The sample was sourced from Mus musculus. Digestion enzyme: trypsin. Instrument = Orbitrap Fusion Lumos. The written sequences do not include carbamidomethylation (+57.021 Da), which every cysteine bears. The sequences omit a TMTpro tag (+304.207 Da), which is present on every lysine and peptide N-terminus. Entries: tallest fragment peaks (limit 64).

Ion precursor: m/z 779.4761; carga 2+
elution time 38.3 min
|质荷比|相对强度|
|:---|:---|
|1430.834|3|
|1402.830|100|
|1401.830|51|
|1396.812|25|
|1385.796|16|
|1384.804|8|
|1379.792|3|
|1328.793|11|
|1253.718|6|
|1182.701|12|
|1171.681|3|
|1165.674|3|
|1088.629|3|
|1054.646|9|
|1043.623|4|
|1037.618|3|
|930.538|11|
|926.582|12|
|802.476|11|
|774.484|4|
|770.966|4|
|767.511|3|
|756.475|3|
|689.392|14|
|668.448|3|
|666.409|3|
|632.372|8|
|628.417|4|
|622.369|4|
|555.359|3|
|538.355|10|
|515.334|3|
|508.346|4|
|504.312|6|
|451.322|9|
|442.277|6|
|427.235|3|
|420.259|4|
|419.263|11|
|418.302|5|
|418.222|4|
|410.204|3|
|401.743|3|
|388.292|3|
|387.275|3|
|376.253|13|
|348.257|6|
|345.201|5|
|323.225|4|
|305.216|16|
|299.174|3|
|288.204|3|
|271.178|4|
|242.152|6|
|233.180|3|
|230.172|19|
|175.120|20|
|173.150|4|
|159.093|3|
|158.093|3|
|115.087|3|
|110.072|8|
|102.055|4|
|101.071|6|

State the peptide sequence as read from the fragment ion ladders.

The uncharged mass of the precursor at m/z 779.4761 (2+) is 1556.938 Da.

y series (read from the C-terminus; start 19.018, water plus a proton):
y1 175.120: +156.102 = R
y2 288.204: +113.084 = L/I
y3 387.275: +99.071 = V
y4 515.334: +128.059 = Q
y5 628.417: +113.083 = L/I
y6 756.475: +128.058 = Q
y8 926.582: +170.107 = a gap that could be A + V, or G + L/I
y9 1054.646: +128.064 = Q
y10 1182.701: +128.055 = Q
From: last y ion; to: whole peptide (MH+); difference: 375.24 = A with the terminal +304.21

b fragments, read from the N-terminus, starting with one proton (1.007):
b1 376.253: +375.246 = A with the terminal +304.21
b2 504.312: +128.059 = Q
b3 632.372: +128.060 = Q
b4 689.392: +57.020 = G
b5 802.476: +113.084 = L/I
b6 930.538: +128.062 = Q
b7 1043.623: +113.085 = L/I
b8 1171.681: +128.058 = Q
Last b ion to MH+ minus water: 368.25 = residues not identified by this step

We match the spectrum to AQQGLQLQVLR, calculated mass 1556.932 Da. The masses do not tell L from I, so that choice is not read from the ladders.

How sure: very strong, 99%
Fragment ions: 101.071 [imm Q], 158.093 [y1-NH3], 175.120 [y1], 271.178 [y2-NH3], 288.204 [y2], 299.174 [QGL internal], 305.216 [tag ion], 348.257 [a1], 376.253 [b1], 387.275 [y3], 427.235 [QQGL internal], 504.312 [b2], 515.334 [y4], 628.417 [y5], 632.372 [b3], 689.392 [b4], 756.475 [y6], 770.966 [precursor-NH3++], 774.484 [a5], 802.476 [b5], 926.582 [y8], 930.538 [b6], 1037.618 [y9-NH3], 1043.623 [b7], 1054.646 [y9], 1165.674 [y10-NH3], 1171.681 [b8], 1182.701 [y10], 1253.718 [b9-NH3]